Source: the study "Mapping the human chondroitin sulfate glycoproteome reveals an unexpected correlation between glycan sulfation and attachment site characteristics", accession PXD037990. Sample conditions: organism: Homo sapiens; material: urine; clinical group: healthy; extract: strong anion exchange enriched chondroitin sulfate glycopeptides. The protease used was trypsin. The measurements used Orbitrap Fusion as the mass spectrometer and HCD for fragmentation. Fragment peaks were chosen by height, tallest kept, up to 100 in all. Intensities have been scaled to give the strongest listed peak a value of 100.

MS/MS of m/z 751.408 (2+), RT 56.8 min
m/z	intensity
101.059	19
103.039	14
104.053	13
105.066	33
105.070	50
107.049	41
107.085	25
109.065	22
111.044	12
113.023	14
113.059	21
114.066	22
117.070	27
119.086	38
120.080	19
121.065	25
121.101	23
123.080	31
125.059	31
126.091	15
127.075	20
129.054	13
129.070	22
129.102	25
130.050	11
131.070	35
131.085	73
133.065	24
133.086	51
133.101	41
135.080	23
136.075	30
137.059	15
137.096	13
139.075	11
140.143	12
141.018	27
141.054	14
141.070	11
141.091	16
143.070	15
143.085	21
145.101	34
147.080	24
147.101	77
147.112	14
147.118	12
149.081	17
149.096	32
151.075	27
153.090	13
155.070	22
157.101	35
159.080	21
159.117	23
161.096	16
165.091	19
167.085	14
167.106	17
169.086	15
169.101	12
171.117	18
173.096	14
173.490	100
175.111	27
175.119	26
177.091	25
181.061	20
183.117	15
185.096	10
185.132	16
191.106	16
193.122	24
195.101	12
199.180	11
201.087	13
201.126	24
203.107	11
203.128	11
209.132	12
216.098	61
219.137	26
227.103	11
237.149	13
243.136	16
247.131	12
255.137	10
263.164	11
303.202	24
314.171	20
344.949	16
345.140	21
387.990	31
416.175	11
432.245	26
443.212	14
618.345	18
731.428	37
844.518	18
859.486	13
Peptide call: SQEAELIISVEGVK (90%)
Modifications: none | Theoretical neutral mass: 1500.8035 Da | Matched intensity: 11% | Bonds covered: 9 of 13 | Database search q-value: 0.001
Assignments: 147.11: y1; 303.20: y3; 432.25: y4; 618.35: y6; 731.43: y7; 844.52: y8; 216.10: b2; 345.14: b3; 416.18: b4; 129.10: y1-H2O